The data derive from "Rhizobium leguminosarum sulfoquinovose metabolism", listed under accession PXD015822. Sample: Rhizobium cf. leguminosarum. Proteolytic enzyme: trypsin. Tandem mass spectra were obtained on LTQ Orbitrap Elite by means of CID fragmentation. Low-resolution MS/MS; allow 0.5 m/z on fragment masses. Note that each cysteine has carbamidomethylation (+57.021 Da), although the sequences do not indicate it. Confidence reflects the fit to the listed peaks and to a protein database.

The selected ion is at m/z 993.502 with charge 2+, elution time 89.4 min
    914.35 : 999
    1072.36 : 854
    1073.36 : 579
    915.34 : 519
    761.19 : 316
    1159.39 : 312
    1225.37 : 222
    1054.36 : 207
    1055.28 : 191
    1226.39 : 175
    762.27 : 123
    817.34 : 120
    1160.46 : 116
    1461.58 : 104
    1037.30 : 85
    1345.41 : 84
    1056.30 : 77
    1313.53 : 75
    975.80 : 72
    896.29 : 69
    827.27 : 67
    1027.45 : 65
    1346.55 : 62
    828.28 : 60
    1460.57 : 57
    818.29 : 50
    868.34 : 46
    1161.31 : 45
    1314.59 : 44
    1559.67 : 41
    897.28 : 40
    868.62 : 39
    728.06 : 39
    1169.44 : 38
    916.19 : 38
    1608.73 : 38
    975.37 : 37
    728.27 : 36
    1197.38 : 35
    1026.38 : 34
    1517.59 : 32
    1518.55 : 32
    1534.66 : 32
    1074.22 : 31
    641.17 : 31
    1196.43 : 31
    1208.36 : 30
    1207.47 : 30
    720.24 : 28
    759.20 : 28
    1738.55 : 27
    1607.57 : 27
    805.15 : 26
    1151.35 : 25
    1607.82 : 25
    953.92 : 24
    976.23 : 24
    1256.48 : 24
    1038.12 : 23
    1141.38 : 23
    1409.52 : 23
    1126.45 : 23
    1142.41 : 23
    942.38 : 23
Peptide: VVEVVDWSPDVPADVMTK
Confidence: almost certain, 99%
Next best: none close
Modifications: none; Formula: C89H140N20O29S; Share of listed intensity explained: 73%; Protein match: BMP family ABC transporter substrate-binding protein (A4U53_15435, A0A179BXS3); Protein positions: 292-309; Neutral mass: 1984.989 Da; Order taken from the database: V1-V4, P12-V15, T17-K18
Matched peaks: y7 761.19 | y9 +DV 975.37 | y10 +P 1072.36 | y11 +S 1159.39 | y12 +W 1345.41 | y13 +D 1460.57 | y14 +V 1559.67 | b6 641.17 | b7 +W 827.27 | b8 +S 914.35 | b10 +PD 1126.45 | b11 +V 1225.37 | b15 1607.57 | b16 +M 1738.55 | y10-H2O 1054.36 | y11-H2O 1141.38 | b8-H2O 896.29 | b11-H2O 1207.47 | y7 M+1 762.27 | b8 M+1 915.34 | y10 M+1 1073.36 | y11 M+1 1160.46 | b11 M+1 1226.39 | y12 M+1 1346.55